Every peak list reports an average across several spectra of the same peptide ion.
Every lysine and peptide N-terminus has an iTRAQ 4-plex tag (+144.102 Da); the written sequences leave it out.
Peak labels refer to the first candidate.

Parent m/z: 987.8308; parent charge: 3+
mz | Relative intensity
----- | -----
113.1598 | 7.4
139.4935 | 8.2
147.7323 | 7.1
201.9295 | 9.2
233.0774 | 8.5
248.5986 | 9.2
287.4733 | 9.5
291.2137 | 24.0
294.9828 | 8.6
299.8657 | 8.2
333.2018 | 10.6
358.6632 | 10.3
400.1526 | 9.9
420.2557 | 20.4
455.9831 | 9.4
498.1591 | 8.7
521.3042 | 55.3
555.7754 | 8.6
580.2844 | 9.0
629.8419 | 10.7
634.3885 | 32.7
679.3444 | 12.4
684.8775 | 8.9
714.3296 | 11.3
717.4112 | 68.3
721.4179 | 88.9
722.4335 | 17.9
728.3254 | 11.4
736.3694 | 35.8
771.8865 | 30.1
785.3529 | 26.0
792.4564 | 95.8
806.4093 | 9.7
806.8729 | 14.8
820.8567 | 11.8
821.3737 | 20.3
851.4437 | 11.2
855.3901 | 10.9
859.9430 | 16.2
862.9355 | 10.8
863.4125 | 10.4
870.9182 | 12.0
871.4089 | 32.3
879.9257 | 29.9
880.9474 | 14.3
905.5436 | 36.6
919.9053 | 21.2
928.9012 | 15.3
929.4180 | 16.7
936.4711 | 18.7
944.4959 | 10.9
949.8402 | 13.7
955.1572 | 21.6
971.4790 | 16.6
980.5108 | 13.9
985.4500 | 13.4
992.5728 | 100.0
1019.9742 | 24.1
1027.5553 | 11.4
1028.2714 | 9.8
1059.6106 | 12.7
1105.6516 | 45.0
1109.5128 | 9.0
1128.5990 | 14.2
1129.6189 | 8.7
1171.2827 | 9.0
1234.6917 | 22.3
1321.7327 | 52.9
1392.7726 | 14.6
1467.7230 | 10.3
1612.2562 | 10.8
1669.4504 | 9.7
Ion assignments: 291.21 is y1, 420.26 is y2, 521.30 is y3, 634.39 is y4, 679.34 is b12-98^2, 717.41 is b5-98, 721.42 is y5, 722.43 is y5 13C, 728.33 is b12^2, 736.37 is b13-98^2, 771.89 is b14-98^2, 785.35 is b13^2, 792.46 is y6, 855.39 is b15-18^2, 879.93 is b16-98^2, 905.54 is y7, 919.91 is b16-18^2, 928.90 is b16^2, 929.42 is b16^2 13C, 936.47 is b17-98^2, 955.16 is parent-98^3, 985.45 is b17^2, 992.57 is y8, 1019.97 is b18-18^2, 1105.65 is y9, 1234.69 is y10, 1321.73 is y11, 1392.77 is y12
Peptide matches:
#1 SSKGS(ph)PTGSSPNNASELSLASLTEK (0.55)
#2 SSKGSPTGSS(ph)PNNASELSLASLTEK (0.25)
#3 S(ph)SKGSPTGSSPNNASELSLASLTEK (0.10)
#4 SSKGSPTGS(ph)SPNNASELSLASLTEK (0.05)
Positional isomers that this scan does not fully resolve.
Protein's organism: Mus musculus

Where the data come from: Organism of origin: Mus musculus. Peptides were fragmented with HCD.